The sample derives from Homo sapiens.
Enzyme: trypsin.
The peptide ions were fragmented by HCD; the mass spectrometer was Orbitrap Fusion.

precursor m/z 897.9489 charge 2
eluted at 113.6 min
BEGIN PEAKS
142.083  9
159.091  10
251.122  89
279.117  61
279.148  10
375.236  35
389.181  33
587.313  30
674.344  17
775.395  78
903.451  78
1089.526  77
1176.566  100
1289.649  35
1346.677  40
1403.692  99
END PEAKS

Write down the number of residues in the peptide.
Residue count: 16.

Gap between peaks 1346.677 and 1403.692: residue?
gap=57.015; residue=glycine (G); residue mass=57.021

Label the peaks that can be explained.
y3 +SLR 375.236
y5 +PD 587.313
y6 +S 674.344
y7 +T 775.395
y8 +Q 903.451
y9 +W 1089.526
y10 +S 1176.566
y11 +L 1289.649
y12 +G 1346.677
y13 +G 1403.692
b2 +MF 279.117
a2 251.122
imm W 159.091

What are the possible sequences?
#1 MFIGGLSWQTSPDSLR	confident, 99%

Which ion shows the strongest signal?
mz=1176.566; ion=y10; description=the last 10 residues (SWQTSPDSLR), charge 1+